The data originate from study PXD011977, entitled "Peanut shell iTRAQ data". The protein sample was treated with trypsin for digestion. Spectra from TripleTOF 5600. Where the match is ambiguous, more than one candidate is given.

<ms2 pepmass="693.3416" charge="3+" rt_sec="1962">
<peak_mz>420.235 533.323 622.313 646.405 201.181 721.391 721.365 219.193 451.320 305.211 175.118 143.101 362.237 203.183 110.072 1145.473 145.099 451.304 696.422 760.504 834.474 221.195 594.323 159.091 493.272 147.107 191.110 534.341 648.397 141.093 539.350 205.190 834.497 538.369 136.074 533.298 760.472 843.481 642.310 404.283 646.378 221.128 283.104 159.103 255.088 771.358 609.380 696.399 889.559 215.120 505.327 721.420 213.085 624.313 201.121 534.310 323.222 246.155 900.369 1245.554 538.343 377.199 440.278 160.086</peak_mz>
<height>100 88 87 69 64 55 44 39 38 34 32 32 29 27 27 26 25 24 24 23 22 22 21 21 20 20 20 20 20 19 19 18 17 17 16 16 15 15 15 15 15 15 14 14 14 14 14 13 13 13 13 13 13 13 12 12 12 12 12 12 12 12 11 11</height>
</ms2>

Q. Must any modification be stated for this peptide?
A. Yes. Modification list: an iTRAQ 8-plex tag on the N-terminus.

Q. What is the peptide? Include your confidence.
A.
- [iTRAQ8plex]-GMEVLVNMEEQHMAR: 99%

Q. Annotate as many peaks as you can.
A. 110.072 immonium H, 175.118 y1, 246.155 y2, 305.211 whole tag, 362.237 b1, 377.199 y3, 493.272 b2, 594.323 a3, 622.313 b3, 642.310 y5, 721.391 b4, 771.358 y6, 834.474 b5, 1145.473 y9

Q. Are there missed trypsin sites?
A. Zero missed sites.

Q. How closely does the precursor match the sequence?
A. The calculated m/z equals 693.3427; accordingly, the error equals -1.5 ppm.

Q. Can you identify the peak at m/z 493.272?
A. m/z 493.272 is assigned as b2, that is, the first 2 residues (GM), charge 1+.

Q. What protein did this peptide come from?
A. BAHD acyltransferase (Ahy_B03g061847, A0A444ZS56), residues 397 to 411.